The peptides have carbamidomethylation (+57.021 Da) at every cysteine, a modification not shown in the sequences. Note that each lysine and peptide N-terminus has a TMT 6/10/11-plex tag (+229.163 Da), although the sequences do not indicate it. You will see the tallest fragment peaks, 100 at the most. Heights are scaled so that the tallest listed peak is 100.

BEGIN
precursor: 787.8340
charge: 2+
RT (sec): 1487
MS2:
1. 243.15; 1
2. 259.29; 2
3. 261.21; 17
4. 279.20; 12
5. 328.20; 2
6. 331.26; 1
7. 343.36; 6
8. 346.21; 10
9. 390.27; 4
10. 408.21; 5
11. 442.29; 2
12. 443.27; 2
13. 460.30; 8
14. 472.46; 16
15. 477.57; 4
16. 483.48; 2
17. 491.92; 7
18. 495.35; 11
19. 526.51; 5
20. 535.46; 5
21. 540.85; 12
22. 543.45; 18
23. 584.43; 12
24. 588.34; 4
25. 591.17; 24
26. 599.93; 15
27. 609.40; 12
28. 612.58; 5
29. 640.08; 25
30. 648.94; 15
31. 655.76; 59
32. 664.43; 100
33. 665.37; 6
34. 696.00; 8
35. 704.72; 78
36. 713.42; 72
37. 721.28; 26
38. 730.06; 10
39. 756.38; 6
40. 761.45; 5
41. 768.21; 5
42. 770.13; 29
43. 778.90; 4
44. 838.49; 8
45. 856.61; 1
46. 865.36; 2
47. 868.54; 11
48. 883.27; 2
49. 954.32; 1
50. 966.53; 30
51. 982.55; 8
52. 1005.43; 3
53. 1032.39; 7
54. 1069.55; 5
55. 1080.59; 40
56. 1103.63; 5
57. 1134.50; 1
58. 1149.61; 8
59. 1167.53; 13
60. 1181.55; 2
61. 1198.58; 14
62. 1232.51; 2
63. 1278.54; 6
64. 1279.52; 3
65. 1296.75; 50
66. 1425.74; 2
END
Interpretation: LEAS[+79.9663]QQNSEEM
Certainty: near certain
Modified residues: phosphorylation on S4 | Formula: C57[13C]4H101N15[15N]O28PS | Mass error: +0.0 ppm | Cleavages seen: 9 of 10 | From protein: B-cell CLL/lymphoma 7 protein family member A (BCL7A, Q4VC05) | Species: Homo sapiens | Neutral mass: 1573.653 Da
Fragment ions: b9 1296.75; b7 1080.59; b6 966.53; y5-H2O 591.17; b3 543.45; y2-H2O 261.21; b2 472.46; b9-H3PO4 1198.58; b8 1167.53; y2 279.20; y5 609.40; y4 495.35; b6-H3PO4 868.54; b8-H2O 1149.61; b7-H3PO4 982.55; b5 838.49; y8 1032.39; b9-H2O 1278.54; b1 343.36; b4-H3PO4 612.58; b8-H3PO4 1069.55; y3 408.21; y9 1103.63; prec-H2O++ 778.90; y3-H2O 390.27; y9-H3PO4 1005.43; b10 1425.74; y10-H3PO4 1134.50

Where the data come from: Organism of origin: Homo sapiens. Recorded for this sample: strain: ALL-5 primary acute lymphoblastic leukemia cells; material: cells (G1 phase, elutriated); health: acute lymphoblastic leukemia; medium: Iscove's Modified Dulbecco's Medium with supplements; extract: phosphopeptide enriched (TiO2 and Fe-NTA). The sample was digested using trypsin. Measurements were performed with Orbitrap Fusion Lumos as the instrument. The fragment scans are low resolution (about ±0.5 m/z).